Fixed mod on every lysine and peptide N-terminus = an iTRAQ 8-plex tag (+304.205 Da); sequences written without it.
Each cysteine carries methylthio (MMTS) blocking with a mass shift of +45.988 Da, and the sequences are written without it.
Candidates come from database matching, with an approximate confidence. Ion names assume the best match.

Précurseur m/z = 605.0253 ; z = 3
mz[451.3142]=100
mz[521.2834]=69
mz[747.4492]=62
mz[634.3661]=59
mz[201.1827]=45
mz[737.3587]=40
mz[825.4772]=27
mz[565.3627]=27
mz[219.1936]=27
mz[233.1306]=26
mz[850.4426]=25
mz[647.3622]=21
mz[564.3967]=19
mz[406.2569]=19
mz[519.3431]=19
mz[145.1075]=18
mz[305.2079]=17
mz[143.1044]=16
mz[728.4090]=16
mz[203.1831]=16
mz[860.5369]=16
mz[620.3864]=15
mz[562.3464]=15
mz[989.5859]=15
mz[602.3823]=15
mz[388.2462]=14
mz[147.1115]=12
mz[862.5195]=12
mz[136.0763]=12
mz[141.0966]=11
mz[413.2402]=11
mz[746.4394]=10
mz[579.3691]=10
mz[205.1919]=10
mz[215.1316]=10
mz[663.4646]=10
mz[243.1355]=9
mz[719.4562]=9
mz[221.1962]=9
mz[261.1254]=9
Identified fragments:
ion	m/z
y1 +K	451.31
y2 +Q	579.37
b4	737.36
b5 +L	850.44
y2-NH3	562.35
Ranking: {"SSEELLSALQK": "90%"}
PTMs: only the fixed ones
Molecular formula: C65[13C]14H137N19[15N]2O26
Precursor error: +4.8 ppm
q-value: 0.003
Source protein: Unconventional myosin-VI (MYO6, Q9UM54)
Protein positions: 905-915
Precursor neutral mass: 1812.054 Da

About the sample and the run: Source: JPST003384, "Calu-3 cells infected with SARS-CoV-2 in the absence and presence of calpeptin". The analysed material came from Homo sapiens. The sample: strain: Calu-3; material: cells. The protease here was trypsin. The experiment used TripleTOF 5600 as its mass spectrometer.